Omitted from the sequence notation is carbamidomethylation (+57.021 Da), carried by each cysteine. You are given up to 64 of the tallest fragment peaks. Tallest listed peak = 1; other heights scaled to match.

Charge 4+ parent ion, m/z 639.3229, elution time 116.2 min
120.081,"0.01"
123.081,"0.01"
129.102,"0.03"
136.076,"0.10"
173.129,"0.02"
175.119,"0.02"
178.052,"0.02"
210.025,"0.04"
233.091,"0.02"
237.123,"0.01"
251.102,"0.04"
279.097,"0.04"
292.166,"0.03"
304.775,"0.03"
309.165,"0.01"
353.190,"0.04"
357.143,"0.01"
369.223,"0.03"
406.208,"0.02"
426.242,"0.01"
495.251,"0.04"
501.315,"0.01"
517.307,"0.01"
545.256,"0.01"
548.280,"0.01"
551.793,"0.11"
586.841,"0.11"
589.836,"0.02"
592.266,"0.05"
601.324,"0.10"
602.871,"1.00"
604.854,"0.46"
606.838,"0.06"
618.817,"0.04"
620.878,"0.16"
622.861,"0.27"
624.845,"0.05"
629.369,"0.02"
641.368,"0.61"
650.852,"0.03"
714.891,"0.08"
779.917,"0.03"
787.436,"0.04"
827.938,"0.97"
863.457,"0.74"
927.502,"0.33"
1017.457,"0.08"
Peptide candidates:
* YDSATYKAPEQVVLYFNAYRR | 0.99
Molecular formula: C118H172N30O34
Intensity explained: 43%
Backbone bonds with an ion: 9 of 20
Protein: Flagellar associated protein (CHLRE_02g081050v5, A0A2K3E0J7)
Organism: Chlamydomonas reinhardtii
Neutral mass: 2553.262 Da
Residues whose order the peaks leave open: Y1-D2, S3-Y6, P9-E10, Q11-V12, Y15-R20
Interpreted peaks:
120.081,imm(F)
136.076,imm(Y)
175.119,y1
251.102,a2
279.097,b2
292.166,int. YK
495.251,y7++
551.793,y8++
601.324,y9++
714.891,y11++
827.938,y13++
863.457,y14++
927.502,y15++

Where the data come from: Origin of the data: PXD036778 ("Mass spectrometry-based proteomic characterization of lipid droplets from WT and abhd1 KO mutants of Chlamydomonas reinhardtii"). Sample from Chlamydomonas reinhardtii. Experimental condition: material: isolated lipid droplets; treatment: nitrogen starvation; genotype: abhd1-1 knockout. The protease used was trypsin. The instrument was Q Exactive HF.